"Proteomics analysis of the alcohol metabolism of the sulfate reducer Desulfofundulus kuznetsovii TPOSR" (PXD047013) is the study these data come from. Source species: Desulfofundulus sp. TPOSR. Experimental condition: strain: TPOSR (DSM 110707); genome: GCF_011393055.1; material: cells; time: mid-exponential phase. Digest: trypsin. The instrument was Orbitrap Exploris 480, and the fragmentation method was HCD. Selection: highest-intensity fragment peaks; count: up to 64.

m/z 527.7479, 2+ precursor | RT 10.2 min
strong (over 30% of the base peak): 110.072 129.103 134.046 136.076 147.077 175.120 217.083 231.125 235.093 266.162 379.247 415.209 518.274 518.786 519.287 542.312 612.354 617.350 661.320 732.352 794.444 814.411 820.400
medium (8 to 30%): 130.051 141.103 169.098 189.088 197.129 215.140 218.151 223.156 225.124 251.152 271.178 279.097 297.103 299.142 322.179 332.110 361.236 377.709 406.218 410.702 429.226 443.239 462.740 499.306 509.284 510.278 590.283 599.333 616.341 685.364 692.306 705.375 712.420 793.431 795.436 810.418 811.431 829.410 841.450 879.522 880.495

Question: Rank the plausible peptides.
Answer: KHIYYDTD - firm, 99%

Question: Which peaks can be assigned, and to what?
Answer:
immonium H	110.07
y1	134.05
immonium Y	136.08
y2-H2O	217.08
y2	235.09
b2	266.16
y3-H2O	332.11
b3-H2O	361.24
b3	379.25
b6^2	410.70
b4	542.31
b5	705.38
b6	820.40

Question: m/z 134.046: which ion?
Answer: m/z 134.046 represents y1, namely the last residue (D), charge 1+.